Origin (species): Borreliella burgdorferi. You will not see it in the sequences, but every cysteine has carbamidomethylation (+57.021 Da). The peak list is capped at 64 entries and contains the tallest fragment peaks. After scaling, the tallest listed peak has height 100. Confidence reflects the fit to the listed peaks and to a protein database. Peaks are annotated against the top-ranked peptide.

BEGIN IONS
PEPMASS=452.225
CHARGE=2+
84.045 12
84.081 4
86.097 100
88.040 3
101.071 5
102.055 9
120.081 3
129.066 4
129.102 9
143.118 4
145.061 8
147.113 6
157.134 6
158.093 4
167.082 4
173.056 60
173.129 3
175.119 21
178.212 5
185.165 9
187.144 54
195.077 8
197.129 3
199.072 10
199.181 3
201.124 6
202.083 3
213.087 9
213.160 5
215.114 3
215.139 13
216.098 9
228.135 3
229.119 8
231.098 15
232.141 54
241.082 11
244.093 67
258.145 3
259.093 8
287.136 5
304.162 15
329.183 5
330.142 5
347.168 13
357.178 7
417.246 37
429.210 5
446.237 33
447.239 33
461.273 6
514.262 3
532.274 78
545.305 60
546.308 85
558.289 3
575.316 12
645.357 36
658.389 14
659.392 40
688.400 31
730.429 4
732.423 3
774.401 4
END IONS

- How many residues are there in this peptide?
  7 residues long.

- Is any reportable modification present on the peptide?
  Yes - acetylation on the N-terminus.

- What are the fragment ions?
  Imm-L/I at 86.097, y4+ at 532.274, y3+ at 417.246, y5+ at 645.357, y1+ at 175.119, a2+ at 231.098, y2+ at 304.162, Imm-E-H2O at 84.045, b2-H2O+ at 241.082, a1+ at 102.055, b2+ at 259.093, y2-NH3+ at 287.136, y1-NH3+ at 158.093, y6+ at 774.401, y4-H2O+ at 514.262, Imm-D at 88.040

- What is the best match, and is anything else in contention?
  (ac)-SELDLER
Estimated confidence: very high, 99%
Other contenders: none found

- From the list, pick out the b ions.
  b2.

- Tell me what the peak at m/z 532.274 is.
  You are looking at y4+ at m/z 532.274, which corresponds to the last 4 residues (DLER), charge 1+.

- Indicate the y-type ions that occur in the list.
  y1, y2, y3, y4, y5 and y6.